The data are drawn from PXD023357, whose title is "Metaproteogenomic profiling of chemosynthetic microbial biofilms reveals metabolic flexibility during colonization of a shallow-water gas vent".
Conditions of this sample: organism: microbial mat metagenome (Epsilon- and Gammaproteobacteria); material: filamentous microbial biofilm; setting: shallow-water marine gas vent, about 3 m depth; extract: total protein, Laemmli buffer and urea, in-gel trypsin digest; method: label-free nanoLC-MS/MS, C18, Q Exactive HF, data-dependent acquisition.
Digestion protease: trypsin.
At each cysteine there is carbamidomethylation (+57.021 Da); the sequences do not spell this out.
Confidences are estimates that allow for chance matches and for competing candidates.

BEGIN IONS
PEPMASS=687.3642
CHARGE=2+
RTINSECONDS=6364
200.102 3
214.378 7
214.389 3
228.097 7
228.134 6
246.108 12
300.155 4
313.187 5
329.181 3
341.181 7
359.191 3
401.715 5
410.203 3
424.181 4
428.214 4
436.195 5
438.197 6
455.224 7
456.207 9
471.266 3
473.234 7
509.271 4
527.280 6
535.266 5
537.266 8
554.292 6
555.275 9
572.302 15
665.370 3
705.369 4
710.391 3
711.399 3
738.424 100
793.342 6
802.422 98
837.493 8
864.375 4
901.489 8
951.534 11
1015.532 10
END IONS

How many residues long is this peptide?
14 amino acid residues.

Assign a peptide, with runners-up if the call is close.
SGTLNVPGIVGM[+15.9949]GR
Reliability: firm

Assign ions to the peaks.
228.097	b3-18
228.134	int(LN)
246.108	b3
329.181	int(TLN)
341.181	b4-18
359.191	b4
401.715	y8^2
436.195	y4
455.224	b5-18
456.207	b5-17
471.266	y5-64
473.234	b5
535.266	y5
554.292	b6-18
555.275	b6-17
572.302	b6
705.369	y7
738.424	y8-64
802.422	y8
837.493	y9-64
901.489	y9
951.534	y10-64
1015.532	y10

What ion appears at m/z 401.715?
m/z 401.715 represents y8^2, namely the last 8 residues (PGIVGMGR), charge 2+.